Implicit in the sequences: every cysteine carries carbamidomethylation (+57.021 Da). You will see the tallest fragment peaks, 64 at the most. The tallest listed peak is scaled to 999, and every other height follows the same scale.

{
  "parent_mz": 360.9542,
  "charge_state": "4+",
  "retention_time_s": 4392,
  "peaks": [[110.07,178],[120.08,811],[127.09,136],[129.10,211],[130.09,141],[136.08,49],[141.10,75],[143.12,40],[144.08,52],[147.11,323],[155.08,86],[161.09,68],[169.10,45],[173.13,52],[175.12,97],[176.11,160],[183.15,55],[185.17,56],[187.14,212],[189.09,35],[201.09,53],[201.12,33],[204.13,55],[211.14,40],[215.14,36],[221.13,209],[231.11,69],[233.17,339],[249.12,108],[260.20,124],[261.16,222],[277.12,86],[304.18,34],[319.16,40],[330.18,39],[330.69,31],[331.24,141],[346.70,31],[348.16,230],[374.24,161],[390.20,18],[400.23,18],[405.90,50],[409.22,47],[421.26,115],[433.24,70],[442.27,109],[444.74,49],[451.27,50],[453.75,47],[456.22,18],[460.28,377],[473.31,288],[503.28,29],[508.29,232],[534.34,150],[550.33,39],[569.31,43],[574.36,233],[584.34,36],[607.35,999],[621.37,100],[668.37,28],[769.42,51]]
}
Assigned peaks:
- y1 +K, 147.11
- y3 +GD, 319.16
- y4 +H, 456.22
- y5 +L, 569.31
- y6 +V, 668.37
- y7 +T, 769.42
- y8 2+ +H, 453.75
- y9 2+ +V, 503.28
- y11 3+ +PI, 405.90
- y13 4+ +PA, 346.70
- b2 +GP, 155.08
- y1-H2O, 129.10
- y1-NH3, 130.09
- y8-H2O 2+, 444.74
- a2, 127.09
- H immonium, 110.07
Sequences that fit:
1. GPAPIVHTVLHGDK, probability 0.90
PTMs: none
Molecular formula: C65H105N19O18
Mass error: -0.6 ppm
Share of listed intensity explained: 18%
Bond coverage: 11 of 13
Order not fixed by the main ion series: P4-I5, G12-D13

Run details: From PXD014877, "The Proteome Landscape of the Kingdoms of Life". Recorded for this sample: organism: Gallus gallus; fraction: high-pH fraction 7. Digested with trypsin. These are HCD spectra acquired on Q Exactive.